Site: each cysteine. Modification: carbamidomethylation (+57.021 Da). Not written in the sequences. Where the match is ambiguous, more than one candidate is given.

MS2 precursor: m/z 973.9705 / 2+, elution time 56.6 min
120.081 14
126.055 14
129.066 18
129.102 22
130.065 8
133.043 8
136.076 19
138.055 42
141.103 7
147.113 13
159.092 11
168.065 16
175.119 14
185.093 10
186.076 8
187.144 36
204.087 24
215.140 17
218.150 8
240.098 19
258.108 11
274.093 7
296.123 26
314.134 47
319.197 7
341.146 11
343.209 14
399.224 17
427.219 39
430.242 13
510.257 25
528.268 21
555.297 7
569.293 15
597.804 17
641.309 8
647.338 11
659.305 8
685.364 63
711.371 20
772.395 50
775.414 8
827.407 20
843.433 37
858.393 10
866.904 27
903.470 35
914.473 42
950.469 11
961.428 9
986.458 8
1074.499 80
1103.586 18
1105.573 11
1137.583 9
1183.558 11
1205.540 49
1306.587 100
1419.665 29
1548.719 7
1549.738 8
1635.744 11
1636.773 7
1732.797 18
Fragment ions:
| m/z | ion |
|---|---|
| 175.119 | y1 +R |
| 343.209 | y3 +PA |
| 430.242 | y4 +S |
| 685.364 | y7 +PSA |
| 772.395 | y8 +S |
| 843.433 | y9 +A |
| 914.473 | y10 +A |
| 1074.499 | y11 +C |
| 1205.540 | y12 +M |
| 1306.587 | y13 +T |
| 1419.665 | y14 +I |
| 1548.719 | y15 +E |
| 1635.744 | y16 +S |
| 1732.797 | y17 +P |
| 866.904 | y17++ |
| 215.140 | b2 +TL |
| 399.224 | b4 +PS |
| 528.268 | b5 +E |
| 858.393 | y17-NH3++ |
| 510.257 | b5-H2O |
| 187.144 | a2 |
| 185.093 | int PS |
| 296.123 | int PSE-H2O |
| 314.134 | int PSE |
| 427.219 | int LPSE |
| 659.305 | int PSEITM |
| 133.043 | immonium C(cam) |
Peptide candidates:
- TLPSEITMCAASPSASPAR (confidence 99%)
Theoretical neutral mass: 1945.9237 Da; Precursor mass error: +1.4 ppm; Matched intensity: 61%; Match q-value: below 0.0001; Measured neutral mass: 1945.926 Da; Residues the ladder does not order: T1-L2, P13-A15, P17-A18

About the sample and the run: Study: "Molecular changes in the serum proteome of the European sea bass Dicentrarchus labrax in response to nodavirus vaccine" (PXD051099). The sample originates from Dicentrarchus labrax. Recorded for this sample: material: blood serum. The digestion used trypsin. Instrument | Orbitrap Exploris 480.